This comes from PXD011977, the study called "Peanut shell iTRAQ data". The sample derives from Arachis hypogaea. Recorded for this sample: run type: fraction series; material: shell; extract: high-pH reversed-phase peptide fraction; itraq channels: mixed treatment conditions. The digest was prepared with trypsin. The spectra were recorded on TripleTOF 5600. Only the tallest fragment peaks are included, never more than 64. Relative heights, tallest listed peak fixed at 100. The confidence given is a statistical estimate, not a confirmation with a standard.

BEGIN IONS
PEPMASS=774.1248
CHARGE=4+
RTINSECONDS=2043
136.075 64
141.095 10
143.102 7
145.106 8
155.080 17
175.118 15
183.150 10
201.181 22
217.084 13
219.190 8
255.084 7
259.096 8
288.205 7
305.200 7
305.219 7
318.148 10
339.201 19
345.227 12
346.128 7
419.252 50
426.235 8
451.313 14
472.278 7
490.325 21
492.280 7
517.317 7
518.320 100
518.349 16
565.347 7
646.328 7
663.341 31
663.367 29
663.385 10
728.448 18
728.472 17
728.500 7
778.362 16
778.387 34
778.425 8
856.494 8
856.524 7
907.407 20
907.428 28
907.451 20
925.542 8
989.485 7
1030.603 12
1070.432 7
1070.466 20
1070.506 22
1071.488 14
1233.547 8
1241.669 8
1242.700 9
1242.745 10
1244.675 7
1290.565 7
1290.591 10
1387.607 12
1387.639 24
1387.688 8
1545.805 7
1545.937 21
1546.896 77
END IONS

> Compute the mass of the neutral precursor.
3092.470 Da = 4 × (m/z − 1.00728).

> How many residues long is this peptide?
25 residues long.

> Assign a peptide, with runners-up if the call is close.
[iTRAQ8plex]-NVPLQSSMTVTDEPGYYEDGNFGIR
Match confidence: very strong

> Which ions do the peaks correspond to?
175.118 -> y1, 288.205 -> y2, 345.227 -> y3, 663.367 -> y6, 778.387 -> y7, 907.428 -> y8, 1070.506 -> y9, 1233.547 -> y10, 1290.565 -> y11, 1387.639 -> y12, 419.252 -> b1, 518.320 -> b2, 728.472 -> b4, 856.524 -> b5, 1030.603 -> b7, 646.328 -> y6-NH3, 907.407 -> y16-H2O 2+, 925.542 -> b6-H2O, 1244.675 -> b9-H2O, 490.325 -> a2, 217.084 -> int. TD, 318.148 -> int. PGY, 339.201 -> int. PLQ, 346.128 -> int. TDE, 426.235 -> int. PLQS, 136.075 -> Y immonium

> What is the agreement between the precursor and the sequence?
Calc. m/z 774.1249, error -0.1 ppm.